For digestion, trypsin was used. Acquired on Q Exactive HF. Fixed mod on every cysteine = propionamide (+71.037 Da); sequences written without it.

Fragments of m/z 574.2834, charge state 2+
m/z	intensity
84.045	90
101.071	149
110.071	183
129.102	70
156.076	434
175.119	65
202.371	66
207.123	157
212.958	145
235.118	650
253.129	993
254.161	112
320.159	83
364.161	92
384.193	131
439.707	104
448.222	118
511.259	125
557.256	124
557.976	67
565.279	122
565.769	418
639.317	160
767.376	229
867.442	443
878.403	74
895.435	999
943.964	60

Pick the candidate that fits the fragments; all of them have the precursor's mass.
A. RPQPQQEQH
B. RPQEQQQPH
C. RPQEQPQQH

It is B, RPQEQQQPH. Tally of matched b and y ions: 2 for A, 10 for B and 5 for C.

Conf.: 0.99
Annotation: immonium E-H2O = 84.045; immonium Q = 101.071; immonium H = 110.071; y1 = 156.076; y2-H2O = 235.118; y2 = 253.129; b2 = 254.161; b5++ = 320.159; y3-NH3 = 364.161; b6++ = 384.193; b7-NH3++ = 439.707; b7++ = 448.222; b4 = 511.259; precursor-H2O++ = 565.279; precursor-NH3++ = 565.769; b5 = 639.317; b6 = 767.376; a7 = 867.442; b7-NH3 = 878.403; b7 = 895.435